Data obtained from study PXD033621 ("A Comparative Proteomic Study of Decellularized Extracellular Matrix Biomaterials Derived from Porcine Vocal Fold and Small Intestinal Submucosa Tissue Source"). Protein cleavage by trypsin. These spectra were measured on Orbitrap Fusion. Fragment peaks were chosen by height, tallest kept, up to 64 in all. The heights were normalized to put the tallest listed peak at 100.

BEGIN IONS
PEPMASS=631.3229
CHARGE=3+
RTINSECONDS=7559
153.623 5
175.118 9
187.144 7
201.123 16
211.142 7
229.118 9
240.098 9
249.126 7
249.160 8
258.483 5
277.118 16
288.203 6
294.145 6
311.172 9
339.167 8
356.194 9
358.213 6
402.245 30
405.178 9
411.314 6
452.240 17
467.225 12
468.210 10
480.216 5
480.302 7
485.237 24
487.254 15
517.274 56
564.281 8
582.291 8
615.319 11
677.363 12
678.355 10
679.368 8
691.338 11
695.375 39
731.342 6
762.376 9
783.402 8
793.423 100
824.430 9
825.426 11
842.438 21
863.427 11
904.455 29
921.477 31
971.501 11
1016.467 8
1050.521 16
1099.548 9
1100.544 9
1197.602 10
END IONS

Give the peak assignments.
y6 793.423, y4 517.274, b6 695.375, y7 921.477, y7-NH3 904.455, b4 485.237, b7 842.438, y7-H2O²⁺ 452.240, int. FE 277.118, y8 1050.521, int. DL-CO 201.123, int. EPLF 487.254, b6-H2O 677.363, b4-H2O 467.225, y13²⁺ 825.426, int. PLFEQ 615.319, b8 971.501, y9 1197.602, b6-NH3 678.355, b4-NH3 468.210, y1 175.118, int. DL 229.118, b7-H2O 824.430, b3 356.194, b9 iso1 1100.544, int. FEQ 405.178, b9 1099.548, b5 582.291, b5-H2O 564.281, b3-NH3 339.167, int. FE-CO 249.126, y2 288.203, int. PLF 358.213

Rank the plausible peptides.
QNLEPLFEQYINDLR
Estimated probability: 98%

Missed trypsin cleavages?
Zero.

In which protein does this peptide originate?
Keratin, type II cytoskeletal 5 (A0A480JNI2), residues 218 to 232 (other genes whose proteins hold it: 18).

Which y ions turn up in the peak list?
y1, y2, y4, y6, y7, y8, y9 and y13.

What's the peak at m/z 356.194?
The ion observed at m/z 356.194 is b3. It represents the first 3 residues (QNL), charge 1+.